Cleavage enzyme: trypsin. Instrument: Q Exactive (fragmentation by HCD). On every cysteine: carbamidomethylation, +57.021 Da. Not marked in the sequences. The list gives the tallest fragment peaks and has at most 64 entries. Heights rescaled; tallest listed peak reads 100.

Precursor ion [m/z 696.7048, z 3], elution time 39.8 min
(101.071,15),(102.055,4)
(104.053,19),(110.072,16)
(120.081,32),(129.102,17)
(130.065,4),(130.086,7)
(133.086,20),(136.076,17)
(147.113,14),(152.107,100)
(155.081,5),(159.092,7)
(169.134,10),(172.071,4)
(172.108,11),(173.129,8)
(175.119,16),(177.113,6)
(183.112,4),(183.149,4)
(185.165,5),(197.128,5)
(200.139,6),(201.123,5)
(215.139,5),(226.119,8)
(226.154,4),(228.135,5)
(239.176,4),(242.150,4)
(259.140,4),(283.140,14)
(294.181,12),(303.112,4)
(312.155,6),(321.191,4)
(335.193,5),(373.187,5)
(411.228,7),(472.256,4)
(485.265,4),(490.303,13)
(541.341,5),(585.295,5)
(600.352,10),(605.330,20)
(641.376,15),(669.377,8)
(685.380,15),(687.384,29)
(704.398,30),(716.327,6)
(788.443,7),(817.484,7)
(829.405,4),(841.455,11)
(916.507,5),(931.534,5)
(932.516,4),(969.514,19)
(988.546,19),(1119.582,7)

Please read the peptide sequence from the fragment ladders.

Neutral mass 2087.093 Da (precursor m/z 696.7048, 3+).

Take water plus a proton (19.018) as the start and read the y series from the C-terminus:
y1 147.113: +128.095 = K
y2 294.181: +147.068 = F
y? 490.303: +196.122 = a gap consistent with P + V
y? 605.330: +115.027 = D
y? 704.398: +99.068 = V
y? 817.484: +113.086 = L/I
y? 931.534: +114.050 = N
y? 988.546: +57.012 = G
y? 1119.582: +131.036 = M
Subtracting the last y ion from MH+: 968.52 = a gap that this step does not resolve

Series: b; read from: N-terminus; start: a proton (1.007):
b2 226.154: +225.147 = a gap consistent with K + P
b? 600.352: +374.198 = a gap that this step does not resolve
b? 687.384: +87.032 = S
b? 841.455: +154.071 = a gap consistent with G + P
b? 969.514: +128.059 = Q

So far the sequence reads {225.147}{374.198}S{154.071}QMGNLVD{196.122}FK, with masses in place of the unread parts. Each L may be isoleucine.

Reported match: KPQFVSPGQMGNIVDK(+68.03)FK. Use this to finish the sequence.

225.147: KP, 225.148 by calculation
374.198: QFV, 374.195 by calculation
154.071: PG, 154.074 by calculation
196.122: K(+68.03), 196.121 by calculation
Whole peptide: calculated 2087.087 Da, measured 2087.093.

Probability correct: 0.99
Labelled peaks: y1+ (147.113), y2+ (294.181), y3+ (490.303), y4+ (605.330), y5+ (704.398), y6+ (817.484), y7+ (931.534), y8+ (988.546), y9+ (1119.582), b2+ (226.154), b5+ (600.352), b6+ (687.384), b8+ (841.455), b9+ (969.514), b9++ (485.265), y1-H2O+ (129.102), y1-NH3+ (130.086), b6-H2O+ (669.377), b6-H2O++ (335.193), PGQ internal (283.140), MGN internal (303.112), PQF internal (373.187), PQFV internal (472.256), immonium Q (101.071), immonium M (104.053), immonium F (120.081)